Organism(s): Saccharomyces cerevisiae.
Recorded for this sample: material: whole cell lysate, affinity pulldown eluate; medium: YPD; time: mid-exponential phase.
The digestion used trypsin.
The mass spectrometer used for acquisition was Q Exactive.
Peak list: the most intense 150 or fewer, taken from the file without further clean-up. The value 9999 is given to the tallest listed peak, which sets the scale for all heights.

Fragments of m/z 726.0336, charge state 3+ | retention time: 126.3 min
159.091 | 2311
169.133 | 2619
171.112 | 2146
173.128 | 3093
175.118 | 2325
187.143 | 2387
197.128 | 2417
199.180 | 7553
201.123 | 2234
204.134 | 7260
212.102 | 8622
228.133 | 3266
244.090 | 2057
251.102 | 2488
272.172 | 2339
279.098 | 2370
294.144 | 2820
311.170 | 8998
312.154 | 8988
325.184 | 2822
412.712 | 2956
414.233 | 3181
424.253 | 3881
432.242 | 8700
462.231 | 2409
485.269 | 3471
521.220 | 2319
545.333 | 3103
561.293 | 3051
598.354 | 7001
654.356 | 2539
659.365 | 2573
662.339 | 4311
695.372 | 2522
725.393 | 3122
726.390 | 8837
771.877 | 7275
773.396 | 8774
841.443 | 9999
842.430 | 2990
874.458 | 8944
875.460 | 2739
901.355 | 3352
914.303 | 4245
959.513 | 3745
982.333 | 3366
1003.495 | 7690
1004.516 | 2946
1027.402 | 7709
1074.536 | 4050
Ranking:
- KDVAALNEFNAETNNILDGK	99%
Calculated monoisotopic mass: 2175.0808 Da
Mass error: -0.8 ppm
Intensity explained: 35%
Source protein: Antiviral helicase SKI2 (SKI2, P35207)
Residues: 998-1017
Protein's organism: Saccharomyces cerevisiae
Precursor neutral mass: 2175.079 Da
Peak labels:
mz,ion
841.443,b8
874.458,y8
432.242,y4
1003.495,y9
204.134,y2
598.354,b6
1074.536,y10
485.269,b5
414.233,b4
545.333,y5
412.712,b8-NH3^2
325.184,b3-H2O
875.460,y8 iso1
659.365,y6
695.372,b7-NH3